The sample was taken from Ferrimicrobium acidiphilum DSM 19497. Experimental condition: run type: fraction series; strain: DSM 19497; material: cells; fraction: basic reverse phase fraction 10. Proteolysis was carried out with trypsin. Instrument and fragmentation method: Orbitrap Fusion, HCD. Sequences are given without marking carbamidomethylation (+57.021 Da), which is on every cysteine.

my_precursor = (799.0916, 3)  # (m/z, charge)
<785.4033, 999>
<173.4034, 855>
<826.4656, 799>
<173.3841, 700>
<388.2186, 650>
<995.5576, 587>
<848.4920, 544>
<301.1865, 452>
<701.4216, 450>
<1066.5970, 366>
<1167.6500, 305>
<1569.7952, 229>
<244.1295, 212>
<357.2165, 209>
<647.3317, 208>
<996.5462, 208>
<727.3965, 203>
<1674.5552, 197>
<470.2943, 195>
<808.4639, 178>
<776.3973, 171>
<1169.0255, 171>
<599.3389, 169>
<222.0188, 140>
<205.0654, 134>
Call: TAALLEQVPGM[+15.9949]TTAFFSILSPGK - 98%
PTMs: oxidation on M11
Elemental formula: C109H175N25O33S
Precursor mass error: +1.0 ppm
Bonds covered: 13 of 22
Source protein: Aspartyl/asparaginyl beta-hydroxylase (FEAC_21390, A0A0D8FS92)
Precursor neutral mass: 2394.253 Da
Residues the ladder does not order: T1-A3, P9-T12, S17-L19, P21-K23
Annotation: 205.0654 is int. GM[+15.9949], 244.1295 is b3, 301.1865 is y3, 357.2165 is b4, 388.2186 is y4, 470.2943 is b5, 599.3389 is b6, 701.4216 is y7, 727.3965 is b7, 776.3973 is y15-H2O^2, 785.4033 is y15^2, 808.4639 is b8-H2O, 826.4656 is b8, 848.4920 is y8, 995.5576 is y9, 1066.5970 is y10, 1167.6500 is y11, 1569.7952 is y15